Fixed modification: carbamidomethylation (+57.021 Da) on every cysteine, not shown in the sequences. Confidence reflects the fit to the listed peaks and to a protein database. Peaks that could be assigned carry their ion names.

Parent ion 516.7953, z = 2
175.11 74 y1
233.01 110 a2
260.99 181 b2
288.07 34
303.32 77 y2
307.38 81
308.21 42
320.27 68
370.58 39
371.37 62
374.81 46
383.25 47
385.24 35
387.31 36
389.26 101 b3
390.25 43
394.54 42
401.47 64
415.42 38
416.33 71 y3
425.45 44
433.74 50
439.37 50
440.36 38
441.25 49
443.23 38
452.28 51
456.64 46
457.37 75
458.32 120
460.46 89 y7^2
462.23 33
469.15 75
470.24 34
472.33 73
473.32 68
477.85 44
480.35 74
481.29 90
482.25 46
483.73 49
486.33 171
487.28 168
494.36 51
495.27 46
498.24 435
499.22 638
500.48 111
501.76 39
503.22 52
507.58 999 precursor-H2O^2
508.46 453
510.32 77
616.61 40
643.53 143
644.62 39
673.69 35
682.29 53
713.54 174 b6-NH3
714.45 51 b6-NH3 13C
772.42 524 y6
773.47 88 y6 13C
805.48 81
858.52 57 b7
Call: LFQEVP[Oxidation]KR [tentative]; else FLQLDGALR [doubtful]
The evidence is split between these peptides.
Neutral mass: 1031.576 Da

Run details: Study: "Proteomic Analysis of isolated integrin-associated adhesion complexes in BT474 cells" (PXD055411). organism=Homo sapiens. Sample details: strain: BT474; material: isolated integrin-associated adhesion complexes. Tandem mass spectra were obtained on LTQ FT. Fragment m/z values are accurate only to about 0.5.